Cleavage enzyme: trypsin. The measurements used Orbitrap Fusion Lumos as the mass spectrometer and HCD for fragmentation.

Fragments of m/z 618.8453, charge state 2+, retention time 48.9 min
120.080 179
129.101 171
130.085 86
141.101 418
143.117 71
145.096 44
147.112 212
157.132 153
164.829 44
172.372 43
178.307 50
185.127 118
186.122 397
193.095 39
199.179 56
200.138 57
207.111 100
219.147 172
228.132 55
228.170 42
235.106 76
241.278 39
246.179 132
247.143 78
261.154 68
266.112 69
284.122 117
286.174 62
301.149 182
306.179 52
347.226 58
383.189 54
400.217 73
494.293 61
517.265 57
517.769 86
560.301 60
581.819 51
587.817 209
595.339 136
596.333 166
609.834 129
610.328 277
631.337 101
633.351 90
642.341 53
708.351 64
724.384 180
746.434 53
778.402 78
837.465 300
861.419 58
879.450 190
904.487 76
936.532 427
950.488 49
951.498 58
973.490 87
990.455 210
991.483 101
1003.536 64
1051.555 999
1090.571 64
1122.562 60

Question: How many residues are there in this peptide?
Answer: 10 amino acid residues.

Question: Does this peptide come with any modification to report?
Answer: Yep: carbamidomethylation on the N-terminus.

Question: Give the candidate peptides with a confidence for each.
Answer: (cam)-KDVLETFTVK, 0.85; alternatively K(cam)DVLETFTVK, 0.05
Too few site-determining ions to place the modification firmly.

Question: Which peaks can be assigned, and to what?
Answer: 1051.555 y9, 936.532 y8, 186.122 b1, 837.465 y7, 610.328 p-NH3²⁺, 147.112 y1, 301.149 b2, 724.384 y6, 120.080 imm. F, 129.101 y1-H2O, 595.339 y5, 246.179 y2, 609.834 p-H2O²⁺, 284.122 b2-NH3, 973.490 b8-H2O, 130.085 y1-NH3, 517.769 y9-NH3²⁺, 400.217 b3, 1090.571 b9, 494.293 y4, 347.226 y3, 383.189 b3-NH3, 642.341 b5, 228.170 y2-H2O

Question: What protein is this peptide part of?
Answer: CD9 antigen (CD9, P21926), residues 170 to 179.

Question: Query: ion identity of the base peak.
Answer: What appears at m/z 1051.555 is y9, namely the last 9 residues (DVLETFTVK), charge 1+.

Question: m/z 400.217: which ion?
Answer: What appears at m/z 400.217 is b3, namely the first 3 residues (KDV), charge 1+.